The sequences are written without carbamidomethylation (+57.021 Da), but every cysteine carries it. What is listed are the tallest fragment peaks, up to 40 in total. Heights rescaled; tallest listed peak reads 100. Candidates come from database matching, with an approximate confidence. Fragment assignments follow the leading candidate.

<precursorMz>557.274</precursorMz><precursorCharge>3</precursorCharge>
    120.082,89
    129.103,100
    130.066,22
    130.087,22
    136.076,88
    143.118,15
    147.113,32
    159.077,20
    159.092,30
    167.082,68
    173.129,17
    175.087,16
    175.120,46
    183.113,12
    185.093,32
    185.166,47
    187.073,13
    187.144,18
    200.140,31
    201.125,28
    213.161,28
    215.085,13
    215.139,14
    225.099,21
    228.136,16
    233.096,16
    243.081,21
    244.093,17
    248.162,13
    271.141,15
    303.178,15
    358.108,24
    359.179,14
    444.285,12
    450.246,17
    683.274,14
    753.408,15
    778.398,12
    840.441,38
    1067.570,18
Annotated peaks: F immonium 120.082 | W immonium 159.092 | y1 175.120 | int(AGV) 228.136 | a2 233.096 | b2-H2O 243.081 | int(DAG) 244.093 | int(GVN) 271.141 | b3-H2O 358.108 | y5 753.408 | y6 840.441 | y8 1067.570
Likeliest peptide: EMDAGVNLSFTKW(ox)R
ID confidence: doubtful, 35%
Other contenders: nothing close
Neutral mass: 1668.800 Da

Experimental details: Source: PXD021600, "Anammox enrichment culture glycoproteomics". The study covers Candidatus Kuenenia stuttgartensis and Candidatus Brocadia sapporoensis. Conditions of this sample: material: enrichment culture biomass. Proteins were subjected to digestion with trypsin. Instrument: Q Exactive; fragmentation: HCD.